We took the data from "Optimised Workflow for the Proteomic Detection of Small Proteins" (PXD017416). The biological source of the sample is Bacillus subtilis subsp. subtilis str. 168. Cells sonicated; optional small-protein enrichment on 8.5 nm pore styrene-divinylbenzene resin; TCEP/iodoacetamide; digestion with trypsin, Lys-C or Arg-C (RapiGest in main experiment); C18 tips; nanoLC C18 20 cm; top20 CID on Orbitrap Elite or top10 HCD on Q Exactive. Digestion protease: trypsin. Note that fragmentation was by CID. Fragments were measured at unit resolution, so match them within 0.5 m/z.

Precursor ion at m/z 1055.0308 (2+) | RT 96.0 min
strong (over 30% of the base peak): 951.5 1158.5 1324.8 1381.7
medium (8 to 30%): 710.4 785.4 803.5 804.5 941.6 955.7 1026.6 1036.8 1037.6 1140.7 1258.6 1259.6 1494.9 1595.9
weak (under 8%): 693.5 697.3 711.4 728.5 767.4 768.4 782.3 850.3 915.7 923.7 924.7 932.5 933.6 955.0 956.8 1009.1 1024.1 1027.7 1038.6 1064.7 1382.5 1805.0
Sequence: ADQAQTLGPYIPGEYTVSAK
Match confidence: good
Molecular formula: C94H145N23O32; Calculated monoisotopic mass: 2108.0426 Da; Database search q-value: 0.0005; From protein: Uncharacterized membrane protein YvbJ (yvbJ, O32247); Location: 197-216; Taxon: Bacillus subtilis; Observed mass: 2108.047 Da; Order not shown by the fragments: A1-Q5, P9-Y10, P12-V17, S18-K20
Annotated peaks: 951.5 = y9, 1064.7 = y10, 1324.8 = y12, 1381.7 = y13, 1494.9 = y14, 1595.9 = y15, 728.5 = b7, 785.4 = b8, 1158.5 = b11, 1805.0 = b17, 933.6 = y9-H2O, 710.4 = b7-H2O, 767.4 = b8-H2O, 1140.7 = b11-H2O